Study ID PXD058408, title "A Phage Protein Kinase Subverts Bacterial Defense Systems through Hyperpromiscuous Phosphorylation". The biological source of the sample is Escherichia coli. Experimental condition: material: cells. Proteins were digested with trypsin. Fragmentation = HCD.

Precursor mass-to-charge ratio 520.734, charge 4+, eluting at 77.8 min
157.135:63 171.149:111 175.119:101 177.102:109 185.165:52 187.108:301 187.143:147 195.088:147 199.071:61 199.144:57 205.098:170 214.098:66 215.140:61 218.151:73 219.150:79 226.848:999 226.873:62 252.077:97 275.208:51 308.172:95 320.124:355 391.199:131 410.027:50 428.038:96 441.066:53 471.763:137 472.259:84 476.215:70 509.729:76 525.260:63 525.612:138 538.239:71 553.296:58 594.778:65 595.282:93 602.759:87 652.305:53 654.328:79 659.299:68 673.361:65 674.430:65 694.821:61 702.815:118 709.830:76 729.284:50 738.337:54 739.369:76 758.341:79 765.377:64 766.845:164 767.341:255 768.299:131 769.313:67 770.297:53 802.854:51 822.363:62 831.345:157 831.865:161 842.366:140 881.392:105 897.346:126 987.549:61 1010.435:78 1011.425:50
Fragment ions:
a2	177.102
b2	205.098
y2	218.151
internal LGH	308.172
b3	320.124
b5	476.215
y9++	602.759
y10++	659.299
y11++	709.830
y12-H2O++	758.341
y12++	767.341
y13++	802.854
y14-H2O++	822.363
y6	897.346
y7	1010.435
Peptide candidates:
1) FGDVGADTLGHIAEAC(+305.07)AK | fairly confident
Mods: glutathionylation on C16
Formula: C86H134N24O32S2
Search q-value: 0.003
Source protein: Phosphopentomutase (deoB, P0A6K8)
Residues: 23-40
Measured neutral mass: 2078.907 Da
Order taken from the database: F1-G2, V4-G5, G10-H11, A13-C16, A17-K18